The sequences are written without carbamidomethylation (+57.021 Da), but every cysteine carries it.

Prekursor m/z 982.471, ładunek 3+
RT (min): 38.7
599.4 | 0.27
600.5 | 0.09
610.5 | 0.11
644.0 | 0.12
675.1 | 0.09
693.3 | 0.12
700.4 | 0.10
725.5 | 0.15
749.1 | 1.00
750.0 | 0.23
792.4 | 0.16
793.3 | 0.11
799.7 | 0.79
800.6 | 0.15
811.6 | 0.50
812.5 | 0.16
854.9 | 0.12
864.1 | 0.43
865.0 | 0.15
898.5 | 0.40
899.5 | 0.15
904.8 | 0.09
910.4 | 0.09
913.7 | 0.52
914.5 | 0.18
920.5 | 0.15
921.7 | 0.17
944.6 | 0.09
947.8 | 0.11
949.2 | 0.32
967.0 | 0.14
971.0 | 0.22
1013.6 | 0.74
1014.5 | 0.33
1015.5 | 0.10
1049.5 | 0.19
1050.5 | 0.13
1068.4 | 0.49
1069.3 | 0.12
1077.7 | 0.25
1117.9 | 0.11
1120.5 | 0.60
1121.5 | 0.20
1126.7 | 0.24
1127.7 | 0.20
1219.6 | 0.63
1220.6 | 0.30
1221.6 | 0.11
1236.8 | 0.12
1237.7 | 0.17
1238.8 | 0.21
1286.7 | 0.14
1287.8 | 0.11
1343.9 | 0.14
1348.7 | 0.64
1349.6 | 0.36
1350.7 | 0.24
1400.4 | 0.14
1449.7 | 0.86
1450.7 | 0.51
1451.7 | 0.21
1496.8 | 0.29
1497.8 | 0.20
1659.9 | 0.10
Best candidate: WMM(+15.99)DIVQEAVETPLCIDSPDPEILK [0.50] / WM(+15.99)MDIVQEAVETPLCIDSPDPEILK [0.45]
The peaks do not settle the modification site.
Protein: Methylcorrinoid:tetrahydrofolate methyltransferase (mtqA, P0DX08)
Location: 59-83
Protein's organism: Eubacterium limosum
Precursor neutral mass: 2944.391 Da
Identified fragments, assuming the first:
- y13++, 749.1
- b12+, 1449.7
- y14++, 799.7
- y9+ or y18++, 1013.6
- b11+, 1348.7
- b10+, 1219.6
- b9+, 1120.5
- y16++, 913.7
- b12+ M+1, 1450.7
- y7+, 811.6
- b18++, 1068.4
- y15++, 864.1
- y8+, 898.5
- b11+ M+1, 1349.6
- y17++, 949.2
- b10+ M+1, 1220.6
- y13+, 1496.8
- y5+, 599.4
- y19++, 1077.7
- y10+, 1126.7
- b9+ M+1, 1121.5
- y10+ M+1, 1127.7
- y13+ M+1, 1497.8
- b8+, 1049.5
- y7+ M+1, 812.5
- b6+, 792.4
- y8+ M+1, 899.5
- b12++, 725.5
- b7+, 920.5
- b16++, 967.0
- y11+, 1286.7
- b23++, 1343.9
- b24++, 1400.4
- b8+ M+1, 1050.5
- y11++, 644.0
- b5+, 693.3
- y11+ M+1, 1287.8
- y12++, 700.4
- b14+, 1659.9
- b15++, 910.4
- y5+ M+1, 600.5

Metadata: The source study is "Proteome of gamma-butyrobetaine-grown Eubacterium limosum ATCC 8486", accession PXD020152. Source organism: Eubacterium limosum. Conditions of this sample: strain: ATCC 8486; genome: CP019962.1; material: cells; treatment: gamma-butyrobetaine as growth substrate; dose: 50 mM; medium: defined anaerobic low salt medium. The protease used was trypsin. Source instrument: Orbitrap Fusion. Fragment tolerance: 0.5 m/z.